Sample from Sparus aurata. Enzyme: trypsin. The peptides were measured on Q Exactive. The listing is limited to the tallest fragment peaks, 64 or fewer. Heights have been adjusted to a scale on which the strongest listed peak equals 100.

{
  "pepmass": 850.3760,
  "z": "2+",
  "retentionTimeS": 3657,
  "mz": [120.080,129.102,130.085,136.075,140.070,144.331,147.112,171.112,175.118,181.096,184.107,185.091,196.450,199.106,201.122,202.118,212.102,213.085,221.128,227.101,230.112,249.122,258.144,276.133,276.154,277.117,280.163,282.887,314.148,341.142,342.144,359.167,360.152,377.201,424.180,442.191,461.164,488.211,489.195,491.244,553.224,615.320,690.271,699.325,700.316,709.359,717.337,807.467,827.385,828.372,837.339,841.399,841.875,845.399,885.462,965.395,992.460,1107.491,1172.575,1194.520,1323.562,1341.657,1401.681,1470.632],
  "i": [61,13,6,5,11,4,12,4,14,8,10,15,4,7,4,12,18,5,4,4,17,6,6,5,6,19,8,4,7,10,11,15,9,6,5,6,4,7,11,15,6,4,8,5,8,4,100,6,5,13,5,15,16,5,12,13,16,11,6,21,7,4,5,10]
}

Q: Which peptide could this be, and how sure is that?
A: QTFESDFQPENTEK
Match probability: 99%

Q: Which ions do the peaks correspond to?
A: 120.080 (imm. F), 129.102 (y1-H2O), 130.085 (y1-NH3), 147.112 (y1), 199.106 (int PE-CO), 202.118 (a2), 212.102 (b2-H2O), 213.085 (b2-NH3), 221.128 (int TF-CO), 227.101 (int PE), 230.112 (b2), 249.122 (int TF), 258.144 (y2-H2O), 276.133 (int FQ), 276.154 (y2), 277.117 (int FE), 341.142 (int PEN), 359.167 (b3-H2O), 360.152 (b3-NH3), 377.201 (y3), 442.191 (int PENT), 488.211 (b4-H2O), 489.195 (b4-NH3), 491.244 (y4), 690.271 (b6-H2O), 699.325 (y6-H2O), 700.316 (y6-NH3), 717.337 (y6), 827.385 (y7-H2O), 828.372 (y7-NH3), 837.339 (b7-H2O), 845.399 (y7), 965.395 (b8-H2O), 992.460 (y8), 1107.491 (y9), 1194.520 (y10), 1470.632 (y12)

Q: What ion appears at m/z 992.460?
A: That's y8 at m/z 992.460, in other words the last 8 residues (FQPENTEK), charge 1+.

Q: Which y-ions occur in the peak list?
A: y1, y2, y3, y4, y6, y7, y8, y9, y10 and y12.

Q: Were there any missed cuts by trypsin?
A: No.